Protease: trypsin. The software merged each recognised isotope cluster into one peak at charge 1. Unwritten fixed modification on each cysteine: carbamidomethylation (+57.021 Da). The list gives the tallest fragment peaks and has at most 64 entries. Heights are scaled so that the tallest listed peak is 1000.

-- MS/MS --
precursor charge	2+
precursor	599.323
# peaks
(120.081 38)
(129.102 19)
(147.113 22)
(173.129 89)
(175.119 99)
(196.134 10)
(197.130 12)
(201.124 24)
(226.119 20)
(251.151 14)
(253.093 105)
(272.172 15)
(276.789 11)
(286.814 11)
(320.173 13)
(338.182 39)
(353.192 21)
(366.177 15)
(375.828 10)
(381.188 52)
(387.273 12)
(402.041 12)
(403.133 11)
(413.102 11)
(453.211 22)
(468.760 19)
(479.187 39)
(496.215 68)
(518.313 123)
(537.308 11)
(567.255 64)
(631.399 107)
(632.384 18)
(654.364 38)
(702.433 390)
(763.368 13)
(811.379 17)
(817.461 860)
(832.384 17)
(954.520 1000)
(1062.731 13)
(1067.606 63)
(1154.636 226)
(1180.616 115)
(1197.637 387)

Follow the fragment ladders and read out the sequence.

Precursor record: m/z 599.323 | charge 2+ | neutral mass 1196.631 Da.

From the C-terminus, the y series, with water plus one proton (19.018) as its origin:
y1 175.119: +156.101 = R
y3 387.273: +212.154 = possibly L/I + V
y4 518.313: +131.040 = M
y5 631.399: +113.086 = L/I
y6 702.433: +71.034 = A
y7 817.461: +115.028 = D
y8 954.520: +137.059 = H
y9 1067.606: +113.086 = L/I
Gap between the last y ion and the whole peptide (MH+): 130.03 = S with the terminal +43.01

Reading from the N-terminal end, the b series starts at a proton (1.007):
b(n) 381.188: +380.181 = a gap that this step does not resolve
b(n) 496.215: +115.027 = D
b(n) 567.255: +71.040 = A
b(n) 811.379: +244.124 = possibly F + P, or L/I + M
From the last b ion up to MH+ less water: 368.25 = a gap that this step does not resolve

What the steps support is (+43.01)-SLHDALM[212.154 Da]R; they leave the rest open. Read L as L or I.

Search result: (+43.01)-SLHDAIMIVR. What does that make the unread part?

IV accounts for the 212.154 gap (calc. 212.152).
Peptide mass: 1196.634 Da (calculated).

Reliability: 85%
Matched peaks: 175.119: y1 | 387.273: y3 | 518.313: y4 | 631.399: y5 | 702.433: y6 | 817.461: y7 | 954.520: y8 | 1067.606: y9 | 381.188: b3 | 496.215: b4 | 567.255: b5 | 811.379: b7 | 468.760: y8-H2O^2+ | 226.119: b2-H2O | 353.192: a3 | 1197.637: precursor | 251.151: int LH | 253.093: int HD | 366.177: int LHD